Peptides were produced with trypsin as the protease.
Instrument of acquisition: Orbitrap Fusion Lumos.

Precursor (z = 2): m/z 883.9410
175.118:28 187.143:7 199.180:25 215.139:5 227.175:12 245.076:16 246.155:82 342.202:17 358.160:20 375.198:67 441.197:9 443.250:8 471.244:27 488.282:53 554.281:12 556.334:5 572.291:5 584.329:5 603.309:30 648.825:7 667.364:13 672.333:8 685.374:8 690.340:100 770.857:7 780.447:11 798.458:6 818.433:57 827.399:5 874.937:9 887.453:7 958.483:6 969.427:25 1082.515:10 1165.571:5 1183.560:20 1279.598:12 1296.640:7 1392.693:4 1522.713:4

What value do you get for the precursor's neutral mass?
1765.867 Da. Working: subtract the proton mass 1.00728 from the m/z, then multiply by 2.

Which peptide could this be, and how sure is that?
ILDELTLC[+47.9847]KSDLEAR (90%)

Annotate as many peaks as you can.
y1: 175.118
y2: 246.155
y3: 375.198
y4: 488.282
y5: 603.309
y6: 690.340
y7: 818.433
y8: 969.427
y9: 1082.515
y10: 1183.560
y11: 1296.640
y11(2+): 648.825
y13(2+): 770.857
y14(2+): 827.399
b2: 227.175
b3: 342.202
b4: 471.244
b5: 584.329
b6: 685.374
b7: 798.458
b11: 1279.598
b12: 1392.693
y6-18: 672.333
y13-18: 1522.713
b6-18: 667.364
b7-18: 780.447
a2: 199.180
a4: 443.250
a5: 556.334
prec-18(2+): 874.937
internal-LT-28: 187.143
internal-LT: 215.139
internal-DE: 245.076
internal-LDE: 358.160

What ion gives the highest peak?
The signal at m/z 690.340 is annotated y6: the last 6 residues (SDLEAR), charge 1+.

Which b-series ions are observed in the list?
b2, b3, b4, b5, b6, b7, b11 and b12.

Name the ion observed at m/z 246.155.
The ion observed at m/z 246.155 is y2. It represents the last 2 residues (AR), charge 1+.